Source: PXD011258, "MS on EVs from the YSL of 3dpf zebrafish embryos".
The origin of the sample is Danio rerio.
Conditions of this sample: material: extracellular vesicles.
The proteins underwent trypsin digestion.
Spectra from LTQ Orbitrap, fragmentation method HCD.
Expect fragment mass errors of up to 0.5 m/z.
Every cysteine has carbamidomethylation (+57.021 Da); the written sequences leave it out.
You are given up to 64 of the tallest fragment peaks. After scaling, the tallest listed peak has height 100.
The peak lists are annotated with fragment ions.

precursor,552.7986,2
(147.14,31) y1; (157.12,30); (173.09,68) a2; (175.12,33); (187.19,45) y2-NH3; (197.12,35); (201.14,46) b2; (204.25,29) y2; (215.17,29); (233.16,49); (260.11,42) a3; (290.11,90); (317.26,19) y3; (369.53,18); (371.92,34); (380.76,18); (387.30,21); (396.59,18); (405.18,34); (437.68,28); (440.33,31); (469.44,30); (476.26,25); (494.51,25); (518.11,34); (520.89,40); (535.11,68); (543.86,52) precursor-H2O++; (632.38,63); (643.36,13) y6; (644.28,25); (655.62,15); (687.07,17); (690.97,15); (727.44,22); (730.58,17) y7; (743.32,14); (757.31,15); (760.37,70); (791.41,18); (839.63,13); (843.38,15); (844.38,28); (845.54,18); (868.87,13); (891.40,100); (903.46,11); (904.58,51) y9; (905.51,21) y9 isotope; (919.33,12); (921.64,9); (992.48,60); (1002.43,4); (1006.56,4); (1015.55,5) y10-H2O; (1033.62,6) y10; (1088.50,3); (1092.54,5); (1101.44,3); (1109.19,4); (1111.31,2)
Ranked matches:
* AESSSVNLIGK	99%
Share of listed intensity explained: 26%
Bonds covered: 7 of 10
Taxon: Danio rerio
Precursor neutral mass: 1103.583 Da